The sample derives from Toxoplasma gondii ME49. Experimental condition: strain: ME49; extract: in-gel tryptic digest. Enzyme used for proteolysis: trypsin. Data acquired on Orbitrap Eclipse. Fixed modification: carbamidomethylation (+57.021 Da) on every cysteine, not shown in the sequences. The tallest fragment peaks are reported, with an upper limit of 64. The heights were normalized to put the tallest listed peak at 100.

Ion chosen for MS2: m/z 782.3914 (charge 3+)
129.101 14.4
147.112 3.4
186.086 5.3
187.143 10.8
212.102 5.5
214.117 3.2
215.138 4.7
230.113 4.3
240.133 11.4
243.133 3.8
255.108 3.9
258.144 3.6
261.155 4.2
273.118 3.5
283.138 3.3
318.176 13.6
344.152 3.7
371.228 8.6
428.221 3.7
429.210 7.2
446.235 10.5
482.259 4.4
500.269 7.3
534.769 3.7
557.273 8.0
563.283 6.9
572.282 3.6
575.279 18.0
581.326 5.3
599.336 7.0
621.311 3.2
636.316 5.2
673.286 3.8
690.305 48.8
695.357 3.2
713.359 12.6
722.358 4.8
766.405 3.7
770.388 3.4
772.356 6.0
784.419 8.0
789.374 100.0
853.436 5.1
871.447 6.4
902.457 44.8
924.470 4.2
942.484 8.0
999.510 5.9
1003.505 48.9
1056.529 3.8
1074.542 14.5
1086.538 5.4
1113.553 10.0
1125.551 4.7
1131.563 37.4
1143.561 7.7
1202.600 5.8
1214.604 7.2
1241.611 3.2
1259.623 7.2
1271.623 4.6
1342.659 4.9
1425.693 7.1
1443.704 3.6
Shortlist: {"EKIEVNASAGSGAGATIVDEQGNK": "high"}
PTMs: none; Molecular formula: C96H161N29O39; Intensity explained: 94%; Bonds covered: 21 of 23; Protein: Alveolin domain containing intermediate filament IMC7 (IMC7, S8GJM7); Location: 276-299; Precursor neutral mass: 2344.152 Da
Fragment matches:
129.101 14.4 <y1-H2O>
147.112 3.4 <y1>
186.086 5.3 <internal NA>
187.143 10.8 <internal TI-CO>
212.102 5.5 <internal ASA-H2O>
214.117 3.2 <internal VN>
215.138 4.7 <internal TI>
230.113 4.3 <internal ASA>
240.133 11.4 <b2-H2O>
243.133 3.8 <internal IE>
255.108 3.9 <internal NAS-H2O>
258.144 3.6 <b2>
261.155 4.2 <y2>
273.118 3.5 <internal NAS>
283.138 3.3 <unknown>
318.176 13.6 <y3>
344.152 3.7 <unknown>
371.228 8.6 <b3>
428.221 3.7 <y4-H2O>
429.210 7.2 <y4-NH3>
446.235 10.5 <y4>
482.259 4.4 <b4-H2O>
500.269 7.3 <b4>
534.769 3.7 <b11-H2O++>
557.273 8.0 <unknown>
563.283 6.9 <b12-H2O++>
572.282 3.6 <b12++>
575.279 18.0 <y5>
581.326 5.3 <b5-H2O>
599.336 7.0 <b5>
621.311 3.2 <y13-H2O++>
636.316 5.2 <b14++>
673.286 3.8 <unknown>
690.305 48.8 <y6>
695.357 3.2 <unknown>
713.359 12.6 <unknown>
722.358 4.8 <b16++>
766.405 3.7 <b7-H2O>
770.388 3.4 <b17-NH3++>
772.356 6.0 <unknown>
784.419 8.0 <b7>
789.374 100.0 <y7>
853.436 5.1 <b8-H2O>
871.447 6.4 <b8>
902.457 44.8 <y8>
924.470 4.2 <b9-H2O>
942.484 8.0 <b9>
999.510 5.9 <b10>
1003.505 48.9 <y9>
1056.529 3.8 <y10-H2O>
1074.542 14.5 <y10>
1086.538 5.4 <b11>
1113.553 10.0 <y11-H2O>
1125.551 4.7 <b12-H2O>
1131.563 37.4 <y11>
1143.561 7.7 <b12>
1202.600 5.8 <y12>
1214.604 7.2 <b13>
1241.611 3.2 <y13-H2O>
1259.623 7.2 <y13>
1271.623 4.6 <b14>
1342.659 4.9 <b15>
1425.693 7.1 <b16-H2O>
1443.704 3.6 <b16>